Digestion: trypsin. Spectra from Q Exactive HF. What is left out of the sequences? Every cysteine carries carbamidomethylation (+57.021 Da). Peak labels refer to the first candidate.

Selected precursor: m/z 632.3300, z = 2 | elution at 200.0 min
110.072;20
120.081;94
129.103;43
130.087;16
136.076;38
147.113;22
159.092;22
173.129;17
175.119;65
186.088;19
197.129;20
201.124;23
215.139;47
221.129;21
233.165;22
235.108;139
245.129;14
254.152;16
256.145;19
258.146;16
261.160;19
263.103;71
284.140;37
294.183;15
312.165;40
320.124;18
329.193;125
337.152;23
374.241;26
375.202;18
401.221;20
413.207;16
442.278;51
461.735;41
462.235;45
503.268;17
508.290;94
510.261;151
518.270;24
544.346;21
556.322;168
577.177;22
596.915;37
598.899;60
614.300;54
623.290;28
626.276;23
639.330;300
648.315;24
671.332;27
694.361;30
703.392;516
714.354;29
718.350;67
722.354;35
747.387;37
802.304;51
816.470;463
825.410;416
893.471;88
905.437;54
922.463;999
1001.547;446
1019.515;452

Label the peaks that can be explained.
175.12 [y1+ +R]; 329.19 [y3+ +PG]; 442.28 [y4+ +L]; 556.32 [y5+ +N]; 703.39 [y6+ +F]; 816.47 [y7+ +L]; 1001.55 [y9+ +GQ]; 263.10 [b2+ +DF]; 320.12 [b3+ +G]; 312.17 [y3-NH3+]; 235.11 [a2+]; 375.20 [internal-LFN]; 120.08 [immonium F]

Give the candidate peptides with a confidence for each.
DFGQLFNLPGR
Reliability: high, 99%

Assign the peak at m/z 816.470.
The signal at m/z 816.470 corresponds to y7+, namely the last 7 residues (LFNLPGR), charge 1+.

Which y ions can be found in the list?
y1, y3, y4, y5, y6, y7 and y9.